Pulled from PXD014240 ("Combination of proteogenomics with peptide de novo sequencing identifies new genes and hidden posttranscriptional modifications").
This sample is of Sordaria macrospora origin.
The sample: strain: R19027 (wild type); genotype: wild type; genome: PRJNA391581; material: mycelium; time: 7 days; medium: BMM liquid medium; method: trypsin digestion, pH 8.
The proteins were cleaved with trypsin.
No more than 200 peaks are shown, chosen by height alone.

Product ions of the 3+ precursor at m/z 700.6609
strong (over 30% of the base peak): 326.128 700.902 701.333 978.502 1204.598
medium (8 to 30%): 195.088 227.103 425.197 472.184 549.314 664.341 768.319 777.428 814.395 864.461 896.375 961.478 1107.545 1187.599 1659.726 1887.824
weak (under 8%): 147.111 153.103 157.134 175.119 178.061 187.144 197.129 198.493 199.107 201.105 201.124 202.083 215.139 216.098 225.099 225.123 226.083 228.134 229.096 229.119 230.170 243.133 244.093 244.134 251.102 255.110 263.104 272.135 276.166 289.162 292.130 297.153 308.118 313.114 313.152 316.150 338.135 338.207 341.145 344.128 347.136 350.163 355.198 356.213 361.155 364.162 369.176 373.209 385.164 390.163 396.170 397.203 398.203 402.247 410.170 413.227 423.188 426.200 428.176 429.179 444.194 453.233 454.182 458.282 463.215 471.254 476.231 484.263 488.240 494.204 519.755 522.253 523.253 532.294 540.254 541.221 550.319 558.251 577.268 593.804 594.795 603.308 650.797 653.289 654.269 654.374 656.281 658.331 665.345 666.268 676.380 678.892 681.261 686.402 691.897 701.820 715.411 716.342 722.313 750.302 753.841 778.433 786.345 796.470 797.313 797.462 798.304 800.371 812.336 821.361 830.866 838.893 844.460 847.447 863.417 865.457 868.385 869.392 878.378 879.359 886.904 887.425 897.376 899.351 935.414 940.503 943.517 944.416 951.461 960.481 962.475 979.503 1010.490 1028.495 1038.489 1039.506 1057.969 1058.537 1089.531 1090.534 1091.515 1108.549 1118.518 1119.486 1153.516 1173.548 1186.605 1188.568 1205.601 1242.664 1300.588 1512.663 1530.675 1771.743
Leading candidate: GHMVPMDQPENSLDFLNR
Estimated confidence: secure
Modifications: none; Chemical formula: C89H138N26O29S2; Calculated mass: 2098.9564 Da; Error: +2.1 ppm; Share of listed intensity explained: 53%; Cleavages seen: 16 of 17; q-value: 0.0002; Observed mass: 2098.961 Da; Specificity: one end was not made by the enzyme; Residues whose order the peaks leave open: G1-H2
Peaks accounted for:
175.12  y1
195.09  b2
197.13  int(VP)
199.11  int(PE-28)
201.12  int(SL)
202.08  int(NS)
216.10  int(DQ-28)
227.10  int(PE)
228.13  int(LN)
229.12  int(LD)
244.09  int(DQ)
263.10  int(DF)
272.14  y2-17
289.16  y2
308.12  b3-18
316.15  int(SLD)
326.13  b3
341.15  int(DQP)
344.13  int(PMD)
397.20  a4
398.20  a4 isotope
402.25  y3
425.20  b4
426.20  b4 isotope
428.18  int(PENS)
472.18  int(PMDQ)
522.25  b5
523.25  b5 isotope
532.29  y4-17
549.31  y4
550.32  y4 isotope
593.80  y10-18^2
653.29  b6
664.34  y5
665.35  y5 isotope
750.30  b7-18
768.32  b7
777.43  y6
778.43  y6 isotope
864.46  y7
865.46  y7 isotope
868.39  a8
869.39  a8 isotope
879.36  b8-17
896.38  b8
897.38  b8 isotope
960.48  y8-18
961.48  y8-17
962.48  y8-17 isotope
978.50  y8
979.50  y8 isotope
1089.53  y9-18
1090.53  y9-18 isotope
1107.55  y9
1108.55  y9 isotope
1204.60  y10
1205.60  y10 isotope